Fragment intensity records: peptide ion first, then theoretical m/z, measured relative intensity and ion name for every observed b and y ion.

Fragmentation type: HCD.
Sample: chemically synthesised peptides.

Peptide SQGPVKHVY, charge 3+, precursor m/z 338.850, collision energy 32
[182.081,100] y1
[216.098,29] b2
[273.119,7] b3
[281.150,27] y2
[371.716,25] y6++
[400.227,12] y7++
[418.208,53] y3
[546.303,32] y4
[645.372,22] y5

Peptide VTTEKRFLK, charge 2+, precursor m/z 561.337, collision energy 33
[147.113,60] y1
[201.123,44] b2
[260.197,6] y2
[346.234,7] y5++
[407.265,4] y3
[410.756,7] y6++
[461.279,36] y7++
[488.285,7] b8++
[511.803,100] y8++
[563.366,21] y4
[691.461,39] y5
[820.504,34] y6
[921.552,94] y7
[975.562,18] b8
[1022.599,32] y8

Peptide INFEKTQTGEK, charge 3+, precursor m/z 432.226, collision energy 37
[147.113,56] y1
[228.134,22] b2
[276.155,13] y2
[332.169,1] y6++
[333.177,46] y3
[375.203,1] b3
[396.217,21] y7++
[434.225,80] y4
[460.738,4] y8++
[504.245,2] b4
[534.272,11] y9++
[562.283,23] y5
[591.293,5] y10++
[663.331,100] y6
[733.388,1] b6
[791.426,48] y7
[920.468,25] y8
[1067.537,1] y9

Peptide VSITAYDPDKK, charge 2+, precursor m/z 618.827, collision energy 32
[147.113,11] y1
[187.108,30] b2
[275.208,38] y2
[300.192,3] b3
[390.235,3] y3
[401.239,10] b4
[418.711,2] y7++
[472.277,3] b5
[487.287,98] y4
[525.777,13] y9++
[569.293,16] y10++
[602.314,16] y5
[635.340,1] b6
[750.367,3] b7
[765.378,38] y6
[836.415,57] y7
[937.463,100] y8
[1050.547,21] y9
[1137.579,17] y10